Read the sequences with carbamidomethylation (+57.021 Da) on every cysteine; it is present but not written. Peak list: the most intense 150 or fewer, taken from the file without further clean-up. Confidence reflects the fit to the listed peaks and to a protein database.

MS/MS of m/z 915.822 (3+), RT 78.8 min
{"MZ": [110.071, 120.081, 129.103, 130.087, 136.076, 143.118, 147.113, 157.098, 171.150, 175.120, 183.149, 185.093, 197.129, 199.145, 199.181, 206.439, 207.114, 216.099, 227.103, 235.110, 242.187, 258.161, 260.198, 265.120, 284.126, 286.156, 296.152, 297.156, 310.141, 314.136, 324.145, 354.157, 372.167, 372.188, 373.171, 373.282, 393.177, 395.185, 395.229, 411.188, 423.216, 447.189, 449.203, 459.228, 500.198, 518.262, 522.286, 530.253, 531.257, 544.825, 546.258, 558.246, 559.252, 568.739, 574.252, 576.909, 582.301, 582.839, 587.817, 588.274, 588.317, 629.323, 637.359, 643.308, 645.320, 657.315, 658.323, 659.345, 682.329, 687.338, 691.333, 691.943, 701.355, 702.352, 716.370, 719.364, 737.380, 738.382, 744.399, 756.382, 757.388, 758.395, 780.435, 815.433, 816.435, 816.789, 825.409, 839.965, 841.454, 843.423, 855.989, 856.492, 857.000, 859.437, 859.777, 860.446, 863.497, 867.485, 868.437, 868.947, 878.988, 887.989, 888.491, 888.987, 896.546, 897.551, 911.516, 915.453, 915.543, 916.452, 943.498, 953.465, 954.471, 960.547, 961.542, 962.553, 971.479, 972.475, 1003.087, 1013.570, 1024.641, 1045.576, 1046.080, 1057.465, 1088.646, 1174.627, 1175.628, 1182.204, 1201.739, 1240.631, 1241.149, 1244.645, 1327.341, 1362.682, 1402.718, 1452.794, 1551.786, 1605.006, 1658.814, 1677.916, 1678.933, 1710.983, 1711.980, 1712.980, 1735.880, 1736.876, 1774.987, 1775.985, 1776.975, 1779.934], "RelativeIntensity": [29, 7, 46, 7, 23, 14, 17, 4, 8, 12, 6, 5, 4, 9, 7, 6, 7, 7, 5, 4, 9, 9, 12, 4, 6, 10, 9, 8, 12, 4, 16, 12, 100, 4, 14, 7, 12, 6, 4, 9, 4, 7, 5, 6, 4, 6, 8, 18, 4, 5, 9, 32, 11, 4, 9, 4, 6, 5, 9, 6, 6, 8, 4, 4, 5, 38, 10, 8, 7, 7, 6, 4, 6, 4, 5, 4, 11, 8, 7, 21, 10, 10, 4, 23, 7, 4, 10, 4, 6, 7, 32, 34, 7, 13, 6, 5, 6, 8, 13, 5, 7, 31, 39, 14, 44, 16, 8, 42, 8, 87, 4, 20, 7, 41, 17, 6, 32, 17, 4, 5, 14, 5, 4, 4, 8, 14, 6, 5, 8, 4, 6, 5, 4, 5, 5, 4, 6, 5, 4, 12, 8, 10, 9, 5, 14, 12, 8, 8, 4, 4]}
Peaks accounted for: 147.113 y1 +K, 260.198 y2 +L, 373.282 y3 +L, 863.497 y7, 960.547 y8 +P, 1088.646 y9 +K, 544.825 y9++, 1201.739 y10 +L, 1677.916 y14, 1774.987 y15 +P, 887.989 y15++, 235.110 b2 +YA, 372.167 b3 +H, 558.246 b4 +W, 657.315 b5 +V, 756.382 b6 +V, 843.423 b7 +S, 971.479 b8 +Q, 691.333 b12++, 129.103 y1-H2O, 130.087 y1-NH3, 242.187 y2-H2O, 896.546 y8-CH4SO, 1024.641 y9-CH4SO, 1710.983 y15-CH4SO, 855.989 y15-CH4SO++, 878.988 y15-H2O++, 943.498 y16-NH3++, 354.157 b3-H2O, 825.409 b7-H2O, 953.465 b8-H2O, 682.329 b12-H2O++, 207.114 a2, 530.253 a4, 629.323 a5, 171.150 int. VV-CO, 199.145 int. VV, 216.099 int. SQ, 258.161 int. WV-CO, 265.120 int. TY, 286.156 int. WV, 296.152 int. HW-CO, 310.141 int. PPD, 314.136 int. PDT, 324.145 int. HW, 395.185 int. AHW, 411.188 int. PPDT, 423.216 int. HWV, 459.228 int. PLM(+15.99)T, 522.286 int. HWVV, 574.252 int. PPDTY, 588.274 int. PLM(+15.99)TE, 687.338 int. PPDTYL, 701.355 int. PLM(+15.99)TEL, 110.071 Imm-H, 136.076 Imm-Y, 373.171 b3 iso1, 531.257 a4 iso1, 559.252 b4 iso1, 658.323 b5 iso1, 702.352 int. PLM(+15.99)TEL iso1, 757.388 b6 iso1, 758.395 b6 iso2, 856.492 y15-CH4SO++ iso1, 857.000 y15-CH4SO++ iso2, 888.491 y15++ iso1, 888.987 y15++ iso2, 897.551 y8-CH4SO iso1, 954.471 b8-H2O iso1, 961.542 y8 iso1, 962.553 y8 iso2, 972.475 b8 iso1, 1678.933 y14 iso1, 1711.980 y15-CH4SO iso1, 1712.980 y15-CH4SO iso2, 1775.985 y15 iso1, 1776.975 y15 iso2
Rank 1: YAHWVVSQPPDTYLKPLM(+15.99)TELLK, probability 90%
Chemical formula: C129H197N29O35S
Bond coverage: 16 of 22
Source protein: Transportin-1 (TNPO1, Q92973)
Location: 473-495
Species: Homo sapiens
Precursor neutral mass: 2744.444 Da

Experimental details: Species sampled: Homo sapiens. Conditions of this sample: clinical group: histologically normal; time: adult; material: natural killer cells; extract: SDS-PAGE gel protein fractionation; method: gel fractionation, LTQ Orbitrap Elite; fraction: 09. Proteolysis: trypsin. Ions fragmented via HCD.